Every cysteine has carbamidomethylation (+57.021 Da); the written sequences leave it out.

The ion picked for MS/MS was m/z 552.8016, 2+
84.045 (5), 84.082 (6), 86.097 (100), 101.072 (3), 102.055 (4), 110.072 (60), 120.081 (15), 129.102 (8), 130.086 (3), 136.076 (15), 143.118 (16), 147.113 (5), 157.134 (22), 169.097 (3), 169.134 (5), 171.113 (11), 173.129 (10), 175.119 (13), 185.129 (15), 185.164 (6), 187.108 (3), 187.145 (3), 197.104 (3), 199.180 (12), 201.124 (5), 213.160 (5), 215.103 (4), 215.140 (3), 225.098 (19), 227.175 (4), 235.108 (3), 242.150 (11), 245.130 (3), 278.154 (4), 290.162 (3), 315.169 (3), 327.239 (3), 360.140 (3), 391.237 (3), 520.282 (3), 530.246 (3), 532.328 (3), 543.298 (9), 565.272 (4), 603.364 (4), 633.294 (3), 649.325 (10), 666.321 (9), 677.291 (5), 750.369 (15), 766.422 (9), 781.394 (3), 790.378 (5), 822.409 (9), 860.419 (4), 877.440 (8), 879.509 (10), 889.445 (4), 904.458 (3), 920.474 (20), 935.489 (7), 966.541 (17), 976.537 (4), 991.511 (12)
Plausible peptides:
#1 IAGITEEIMK: 99%
Mods: none | Elemental formula: C48H85N11O16S | Calculated monoisotopic mass: 1103.5896 Da | Precursor mass error: -0.9 ppm | Backbone bonds with an ion: 9 of 9 | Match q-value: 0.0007
Marked peaks:
m/z 84.045: Imm-E-H2O
m/z 84.082: Imm-K-NH3
m/z 86.097: Imm-L/I
m/z 102.055: Imm-E
m/z 129.102: y1-H2O
m/z 130.086: y1-NH3
m/z 147.113: y1
m/z 157.134: a2
m/z 185.129: b2
m/z 242.150: b3
m/z 278.154: y2
m/z 360.140: internal TEE
m/z 391.237: y3
m/z 520.282: y4
m/z 649.325: y5
m/z 750.369: y6
m/z 920.474: y8
m/z 991.511: y9
Probable second peptide in the scan: HSIYAPFLR, 2+, precursor 552.30. Ions: y1 175.119, b2 225.098, y4 532.328, y5 603.364, y6 766.422, y7 879.509, y8 966.541

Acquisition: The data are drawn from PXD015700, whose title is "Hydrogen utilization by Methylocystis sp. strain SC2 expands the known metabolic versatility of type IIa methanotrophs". The sample under study is from Methylocystis hydrogenophila. Conditions of this sample: strain: SC2; material: cells. Digestion enzyme: trypsin. The instrument was Q Exactive.